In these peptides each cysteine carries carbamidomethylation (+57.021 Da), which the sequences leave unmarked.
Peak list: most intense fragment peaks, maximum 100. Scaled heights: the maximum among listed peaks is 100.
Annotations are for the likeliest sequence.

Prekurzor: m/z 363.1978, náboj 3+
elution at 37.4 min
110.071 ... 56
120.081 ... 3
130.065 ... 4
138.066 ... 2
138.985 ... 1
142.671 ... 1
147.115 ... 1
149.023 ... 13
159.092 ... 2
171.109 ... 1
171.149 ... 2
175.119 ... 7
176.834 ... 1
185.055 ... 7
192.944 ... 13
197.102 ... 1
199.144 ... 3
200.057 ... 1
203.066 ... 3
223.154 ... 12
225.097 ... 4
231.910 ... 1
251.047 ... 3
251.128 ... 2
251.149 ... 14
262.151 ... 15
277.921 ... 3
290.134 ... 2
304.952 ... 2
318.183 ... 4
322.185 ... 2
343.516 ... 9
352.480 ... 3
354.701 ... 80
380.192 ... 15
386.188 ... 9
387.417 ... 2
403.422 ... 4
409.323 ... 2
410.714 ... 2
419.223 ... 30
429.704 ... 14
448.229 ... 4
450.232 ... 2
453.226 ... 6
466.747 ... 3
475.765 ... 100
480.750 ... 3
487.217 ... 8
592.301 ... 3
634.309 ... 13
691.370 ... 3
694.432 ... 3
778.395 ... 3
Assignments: 175.119 [y(1)]; 262.151 [y(2)]; 448.229 [y(3)]; 354.701 [y(5)^2+]; 419.223 [y(6)^2+]; 475.765 [y(7)^2+]; 251.149 [b(2)]; 380.192 [b(3)]; 466.747 [y(7)-H2O^2+]; 223.154 [a(2)]; 110.071 [immonium H]; 120.081 [immonium F]; 159.092 [immonium W]
Best hit: HLELFWSR [60%]

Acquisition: The sample originates from Homo sapiens. Fragmented by HCD.